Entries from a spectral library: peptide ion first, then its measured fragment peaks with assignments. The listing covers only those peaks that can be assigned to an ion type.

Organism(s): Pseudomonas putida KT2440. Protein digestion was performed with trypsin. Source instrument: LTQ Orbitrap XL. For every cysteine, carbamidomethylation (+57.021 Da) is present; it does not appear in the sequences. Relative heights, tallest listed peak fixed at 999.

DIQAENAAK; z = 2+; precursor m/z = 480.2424
84.045: 38 <E-H2O immonium>
84.081: 39 <K-NH3 immonium>
86.097: 277 <L/I immonium>
101.071: 146 <Q immonium>
129.102: 88 <y1-H2O>
147.113: 22 <y1>
201.123: 999 <a2>
218.149: 47 <y2>
229.118: 105 <b2>
357.182: 209 <b3>
403.227: 44 <y4>
532.275: 20 <y5>
603.308: 244 <y6>
714.338: 148 <y7-NH3>
731.369: 192 <y7>
Conf.: firm

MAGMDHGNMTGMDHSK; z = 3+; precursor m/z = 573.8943
129.102: 390 <y1-H2O>
130.086: 148 <y1-NH3>
147.112: 412 <y1>
175.089: 999 <a2>
203.083: 297 <b2>
234.144: 335 <y2>
371.204: 283 <y3>
607.756: 78 <y11²⁺>
674.292: 331 <y6>
759.299: 662 <y14²⁺>
775.340: 165 <y7>
786.313: 152 <y15-NH3²⁺>
794.817: 738 <y15²⁺>
Conf.: firm